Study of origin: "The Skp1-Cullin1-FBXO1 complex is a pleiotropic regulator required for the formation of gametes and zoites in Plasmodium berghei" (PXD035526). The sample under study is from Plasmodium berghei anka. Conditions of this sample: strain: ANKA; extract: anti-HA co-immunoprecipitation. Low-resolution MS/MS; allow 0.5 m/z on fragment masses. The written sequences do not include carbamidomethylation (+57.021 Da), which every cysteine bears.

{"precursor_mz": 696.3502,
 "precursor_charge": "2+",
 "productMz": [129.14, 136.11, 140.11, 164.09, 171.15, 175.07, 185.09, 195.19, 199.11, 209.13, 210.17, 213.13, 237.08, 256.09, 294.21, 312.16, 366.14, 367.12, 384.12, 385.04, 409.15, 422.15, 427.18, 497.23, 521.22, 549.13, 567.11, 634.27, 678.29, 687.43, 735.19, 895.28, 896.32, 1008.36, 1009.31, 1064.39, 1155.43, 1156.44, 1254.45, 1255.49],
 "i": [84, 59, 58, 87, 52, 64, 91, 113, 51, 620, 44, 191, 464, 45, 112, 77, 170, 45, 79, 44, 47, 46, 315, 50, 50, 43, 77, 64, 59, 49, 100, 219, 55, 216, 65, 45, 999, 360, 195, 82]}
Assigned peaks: 175.07 y1+; 422.15 y3+; 521.22 y4+; 634.27 y5+; 735.19 y6+; 895.28 y7+; 1008.36 y8+; 1155.43 y9+; 1254.45 y10+; 237.08 b2+; 384.12 b3+; 497.23 b4+; 366.14 b3-H2O+; 427.18 b7-H2O++; 209.13 a2+; 687.43 precursor-H2O++; 367.12 b3-H2O+ 13C; 896.32 y7+ 13C; 1009.31 y8+ 13C; 1156.44 y9+ 13C; 1255.49 y10+ 13C
Proposed sequence: HVFLCTIVCSR - near certain
Elemental formula: C60H98N18O16S2; Precursor error: +0.6 ppm; Bond coverage: 9 of 10; Neutral mass: 1390.686 Da; Order taken from the database: C9-S10